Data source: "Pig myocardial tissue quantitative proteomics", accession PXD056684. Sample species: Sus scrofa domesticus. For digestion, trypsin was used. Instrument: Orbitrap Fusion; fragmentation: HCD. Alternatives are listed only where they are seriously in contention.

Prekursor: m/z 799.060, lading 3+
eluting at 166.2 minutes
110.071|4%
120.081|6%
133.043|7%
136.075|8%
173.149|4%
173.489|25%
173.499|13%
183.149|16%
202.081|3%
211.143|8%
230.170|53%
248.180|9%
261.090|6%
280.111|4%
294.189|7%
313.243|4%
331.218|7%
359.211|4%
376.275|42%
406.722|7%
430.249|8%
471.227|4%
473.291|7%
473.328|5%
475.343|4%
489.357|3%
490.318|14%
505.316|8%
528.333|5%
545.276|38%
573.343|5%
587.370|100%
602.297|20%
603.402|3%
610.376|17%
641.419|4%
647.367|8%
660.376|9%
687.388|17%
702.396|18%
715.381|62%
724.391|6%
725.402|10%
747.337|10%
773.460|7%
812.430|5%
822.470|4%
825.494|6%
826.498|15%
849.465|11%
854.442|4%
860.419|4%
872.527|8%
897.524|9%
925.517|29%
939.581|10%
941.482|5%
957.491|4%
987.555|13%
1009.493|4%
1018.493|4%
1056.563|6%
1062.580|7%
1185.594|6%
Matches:
1. [TMT6plex]-EAN[Deamidated]GLPLMESNC[Carbamidomethyl]FDPNK[TMT6plex] [secure]
PTMs: a TMT 6/10/11-plex tag on the N-terminus, deamidation on N3, carbamidomethylation on C12 and a TMT 6/10/11-plex tag on K17 | Elemental formula: C97[13C]8H165N23[15N]2O34S2 | Intensity explained: 66% | Bonds covered: 15 of 16 | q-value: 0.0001 | Residues whose order the peaks leave open: S10-N11
Ion assignments: 376.275 [y1], 490.318 [y2], 587.370 [y3], 294.189 [y3++], 702.396 [y4], 849.465 [y5], 1009.493 [y6], 359.211 [b1], 430.249 [b2], 545.276 [b3], 602.297 [b4], 715.381 [b5], 812.430 [b6], 925.517 [b7], 1056.563 [b8], 1185.594 [b9], 473.291 [y2-NH3], 331.218 [a1], 687.388 [a5], 897.524 [a7], 183.149 [int. LP-CO], 202.081 [int. SN], 211.143 [int. LP], 261.090 [int. ME], 471.227 [int. PLME], 120.081 [immonium F], 133.043 [immonium C(cam)], 230.170 [whole tag]